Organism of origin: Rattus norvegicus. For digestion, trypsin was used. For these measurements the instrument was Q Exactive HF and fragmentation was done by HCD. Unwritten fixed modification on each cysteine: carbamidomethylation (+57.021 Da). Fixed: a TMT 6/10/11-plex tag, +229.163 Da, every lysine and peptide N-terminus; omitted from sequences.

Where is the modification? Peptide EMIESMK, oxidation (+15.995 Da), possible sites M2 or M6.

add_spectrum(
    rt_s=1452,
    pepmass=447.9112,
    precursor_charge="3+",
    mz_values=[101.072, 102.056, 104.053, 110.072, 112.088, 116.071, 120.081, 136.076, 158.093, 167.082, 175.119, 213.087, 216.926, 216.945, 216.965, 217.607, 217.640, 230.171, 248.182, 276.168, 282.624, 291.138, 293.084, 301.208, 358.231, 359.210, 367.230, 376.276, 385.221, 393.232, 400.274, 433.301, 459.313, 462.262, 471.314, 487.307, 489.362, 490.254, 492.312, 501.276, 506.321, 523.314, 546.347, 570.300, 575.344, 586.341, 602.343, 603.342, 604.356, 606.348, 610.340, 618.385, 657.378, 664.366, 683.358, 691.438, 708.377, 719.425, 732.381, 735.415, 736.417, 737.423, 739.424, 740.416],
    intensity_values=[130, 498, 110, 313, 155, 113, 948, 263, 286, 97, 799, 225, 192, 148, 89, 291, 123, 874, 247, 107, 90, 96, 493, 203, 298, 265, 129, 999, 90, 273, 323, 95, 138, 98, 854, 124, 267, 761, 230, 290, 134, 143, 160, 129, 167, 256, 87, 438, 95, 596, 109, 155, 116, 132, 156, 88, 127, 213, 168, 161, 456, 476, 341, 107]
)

The site is M6: EMIESM[Oxidation]K. The modification must be on M6, not on M2, to fit b2+ at 490.254, b3+ at 603.342 and b4+ at 732.381.

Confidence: 99%
Fragment assignments:
102.056,immonium E
104.053,immonium M
230.171,tag ion
359.210,b1+
376.276,y1+
459.313,y2-CH4SO+
462.262,a2+
490.254,b2+
523.314,y2+
546.347,y3-CH4SO+
575.344,a3+
603.342,b3+
610.340,y3+
732.381,b4+